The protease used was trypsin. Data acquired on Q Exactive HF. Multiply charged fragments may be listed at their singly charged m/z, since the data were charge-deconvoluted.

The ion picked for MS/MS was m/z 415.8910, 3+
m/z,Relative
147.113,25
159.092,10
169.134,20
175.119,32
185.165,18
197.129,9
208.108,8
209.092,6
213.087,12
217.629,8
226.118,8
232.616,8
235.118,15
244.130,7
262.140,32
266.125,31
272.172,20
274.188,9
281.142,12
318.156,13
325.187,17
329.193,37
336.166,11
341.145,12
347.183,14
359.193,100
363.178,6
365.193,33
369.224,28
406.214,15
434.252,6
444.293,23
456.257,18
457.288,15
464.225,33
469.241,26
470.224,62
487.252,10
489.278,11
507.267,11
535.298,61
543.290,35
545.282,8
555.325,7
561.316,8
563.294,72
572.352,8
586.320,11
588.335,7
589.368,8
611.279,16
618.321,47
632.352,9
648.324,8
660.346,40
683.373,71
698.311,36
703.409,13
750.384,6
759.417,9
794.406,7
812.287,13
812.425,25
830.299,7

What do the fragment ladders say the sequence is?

Charge 3+ and m/z 415.8910 put the neutral mass of the precursor at 1244.651 Da.

Start at 19.018 (water plus a proton) and follow the y series from the C-terminus:
y1 147.113: +128.095 = K
y2 262.140: +115.027 = D
y3 359.193: +97.053 = P
y4 487.252: +128.059 = Q
y5 586.320: +99.068 = V
y6 683.373: +97.053 = P
End of the y ladder to MH+: 562.29 = an unread stretch

b-ion series, N-terminus onward, starting at 1.007 (a proton):
b 336.166: +335.159 = an unread stretch
b 464.225: +128.059 = Q
b 563.294: +99.069 = V
b 660.346: +97.052 = P
b 759.417: +99.071 = V

Reading, N- to C-terminus: [335.159]QVPVQPDK (unresolved stretches are given as masses).

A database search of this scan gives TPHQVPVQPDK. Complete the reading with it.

335.159 Da is TPH, whose residues add up to 335.159.
The whole peptide comes to 1244.651 Da, against 1244.651 measured.

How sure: 99%
Peak annotations: y3 at 359.193, b5 at 563.294, y6 at 683.373, y4-NH3 at 470.224, a5 at 535.298, b6 at 660.346, int HQV at 365.193, b4 at 464.225, y2 at 262.140, int HQ at 266.125, y4-H2O at 469.241, y1 at 147.113, int VP-CO at 169.134, int QVP at 325.187, int PH at 235.118, b3-H2O at 318.156, int QPD at 341.145, int PD at 213.087, y5 at 586.320, b3 at 336.166, y4 at 487.252, int VP at 197.129, b7 at 759.417, a6 at 632.352, b4^2+ at 232.616, b5-H2O at 545.282, int QP at 226.118, y4^2+ at 244.130, int PHQ at 363.178